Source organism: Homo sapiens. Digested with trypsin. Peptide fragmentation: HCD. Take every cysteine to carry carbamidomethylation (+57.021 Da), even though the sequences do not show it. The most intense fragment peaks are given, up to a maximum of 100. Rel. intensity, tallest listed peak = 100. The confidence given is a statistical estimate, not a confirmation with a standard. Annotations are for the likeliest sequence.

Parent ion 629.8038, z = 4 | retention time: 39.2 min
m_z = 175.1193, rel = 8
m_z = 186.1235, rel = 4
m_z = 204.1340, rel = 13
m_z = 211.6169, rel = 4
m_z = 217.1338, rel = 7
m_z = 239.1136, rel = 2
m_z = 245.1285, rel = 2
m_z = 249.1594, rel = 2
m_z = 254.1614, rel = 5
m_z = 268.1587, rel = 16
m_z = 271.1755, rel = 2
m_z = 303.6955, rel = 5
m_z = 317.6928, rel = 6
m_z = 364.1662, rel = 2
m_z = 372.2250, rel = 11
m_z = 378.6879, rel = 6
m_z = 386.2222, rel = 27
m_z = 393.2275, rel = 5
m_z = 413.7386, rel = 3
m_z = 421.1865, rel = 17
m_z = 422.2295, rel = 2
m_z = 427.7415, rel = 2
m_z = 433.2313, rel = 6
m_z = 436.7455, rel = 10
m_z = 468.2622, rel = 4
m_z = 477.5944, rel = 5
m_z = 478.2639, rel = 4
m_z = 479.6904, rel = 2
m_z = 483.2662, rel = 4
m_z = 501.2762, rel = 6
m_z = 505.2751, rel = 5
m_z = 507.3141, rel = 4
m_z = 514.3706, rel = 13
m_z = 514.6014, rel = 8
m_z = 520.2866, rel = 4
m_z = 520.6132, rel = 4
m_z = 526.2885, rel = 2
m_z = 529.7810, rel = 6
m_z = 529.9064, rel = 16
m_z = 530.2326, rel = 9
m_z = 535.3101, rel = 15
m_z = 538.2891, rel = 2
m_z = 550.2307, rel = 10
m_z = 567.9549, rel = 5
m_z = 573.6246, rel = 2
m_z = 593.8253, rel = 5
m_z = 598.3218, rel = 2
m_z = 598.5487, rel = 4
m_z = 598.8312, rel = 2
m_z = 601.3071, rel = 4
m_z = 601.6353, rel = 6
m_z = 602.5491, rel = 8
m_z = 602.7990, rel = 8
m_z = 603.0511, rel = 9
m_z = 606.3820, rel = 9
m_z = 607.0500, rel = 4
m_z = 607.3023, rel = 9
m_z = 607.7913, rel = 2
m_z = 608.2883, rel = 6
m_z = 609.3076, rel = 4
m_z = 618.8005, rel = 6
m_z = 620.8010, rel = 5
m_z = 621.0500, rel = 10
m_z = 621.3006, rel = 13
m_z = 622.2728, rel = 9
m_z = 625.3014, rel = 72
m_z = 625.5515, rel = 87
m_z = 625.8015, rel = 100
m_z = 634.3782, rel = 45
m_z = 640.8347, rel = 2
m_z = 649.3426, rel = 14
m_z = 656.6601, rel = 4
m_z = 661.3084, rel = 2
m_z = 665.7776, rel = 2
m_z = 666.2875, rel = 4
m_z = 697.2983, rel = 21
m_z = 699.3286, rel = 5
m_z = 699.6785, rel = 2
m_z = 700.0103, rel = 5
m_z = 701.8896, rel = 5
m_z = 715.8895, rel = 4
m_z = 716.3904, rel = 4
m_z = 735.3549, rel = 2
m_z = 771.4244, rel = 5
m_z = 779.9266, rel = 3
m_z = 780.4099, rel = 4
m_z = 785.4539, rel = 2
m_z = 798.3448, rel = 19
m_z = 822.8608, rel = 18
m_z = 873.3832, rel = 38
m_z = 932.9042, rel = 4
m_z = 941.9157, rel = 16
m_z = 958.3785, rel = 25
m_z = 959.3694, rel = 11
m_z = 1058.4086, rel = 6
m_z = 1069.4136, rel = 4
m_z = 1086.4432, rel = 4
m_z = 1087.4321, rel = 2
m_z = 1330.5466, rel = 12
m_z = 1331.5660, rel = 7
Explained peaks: {"y2 +GK": 204.1340, "y3 +C": 364.1662, "y4 +G": 421.1865, "y5 +E": 550.2307, "y6 +F": 697.2983, "y7 +T": 798.3448, "y8 +C": 958.3785, "y8²⁺": 479.6904, "y9 +Q": 1086.4432, "y11 +PF": 1330.5466, "y11²⁺": 665.7776, "y13³⁺ +EK": 529.9064, "y14²⁺ +G": 822.8608, "y15²⁺ +T": 873.3832, "y16²⁺ +H": 941.9157, "y17³⁺ +V": 661.3084, "b3 +RHQ": 422.2295, "b3²⁺": 211.6169, "b4 +L": 535.3101, "b4²⁺": 268.1587, "b5 +V": 634.3782, "b5²⁺": 317.6928, "b6 +H": 771.4244, "b6²⁺": 386.2222, "b7²⁺ +T": 436.7455, "b9²⁺ +GE": 529.7810, "b10²⁺ +K": 593.8253, "b12²⁺ +PF": 715.8895, "b12³⁺": 477.5944, "b13²⁺ +Q": 779.9266, "b13³⁺": 520.2866, "b14³⁺ +C": 573.6246, "b15³⁺ +T": 607.3023, "y2-H2O": 186.1235, "y9-NH3": 1069.4136, "y16-H2O²⁺": 932.9042, "b7-H2O²⁺": 427.7415, "a4": 507.3141, "a5": 606.3820, "parent-H2O⁴⁺": 625.3014, "parent-NH3⁴⁺": 625.5515, "int PF-CO": 217.1338, "int HT": 239.1136, "int PF": 245.1285, "parent-NH3⁴⁺ iso1": 625.8015, "b12²⁺ iso1": 716.3904}
Putative peptide: RHQLVHTGEKPFQCTFEGCGK
P(correct): 99%
Next best: none close
PTMs: only the fixed ones; Elemental formula: C108H166N34O32S2; Precursor error: +0.5 ppm; Explained intensity: 70%; Cleavages seen: 16 of 20; Neutral mass: 2515.186 Da; Order taken from the database: R1-Q3, P11-F12, G20-K21